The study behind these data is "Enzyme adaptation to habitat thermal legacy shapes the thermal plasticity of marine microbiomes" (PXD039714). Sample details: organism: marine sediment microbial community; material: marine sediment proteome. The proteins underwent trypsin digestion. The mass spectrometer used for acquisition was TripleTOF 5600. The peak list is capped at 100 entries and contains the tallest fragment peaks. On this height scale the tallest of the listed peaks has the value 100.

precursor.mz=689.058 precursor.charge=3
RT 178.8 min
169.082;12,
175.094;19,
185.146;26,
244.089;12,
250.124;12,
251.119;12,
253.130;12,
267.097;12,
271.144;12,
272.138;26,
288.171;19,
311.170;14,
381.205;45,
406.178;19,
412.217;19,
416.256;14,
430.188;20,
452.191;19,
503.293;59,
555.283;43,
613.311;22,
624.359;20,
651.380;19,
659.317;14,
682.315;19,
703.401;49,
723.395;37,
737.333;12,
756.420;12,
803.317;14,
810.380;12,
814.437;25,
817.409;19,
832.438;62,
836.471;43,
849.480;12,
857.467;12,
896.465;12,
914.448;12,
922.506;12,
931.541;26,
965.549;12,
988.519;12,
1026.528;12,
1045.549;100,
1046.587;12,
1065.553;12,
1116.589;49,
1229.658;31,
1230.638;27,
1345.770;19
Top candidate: IVVDGAPAIIAGGVESISQIR
Estimated confidence: probable, 90%
Modified residues: none
Molecular formula: C91H157N25O29
Explained intensity: 44%
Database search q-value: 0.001
Order not fixed by the main ion series: I1-A8, G13-V14, S16-I17, Q19-R21
Peak annotations: 244.089 internal DGA | 416.256 y3 | 503.293 y4 | 703.401 y6 | 723.395 b8 | 814.437 y7-H2O | 832.438 y7 | 836.471 b9 | 931.541 b10-H2O | 988.519 y9 | 1045.549 y10 | 1116.589 y11 | 1229.658 y12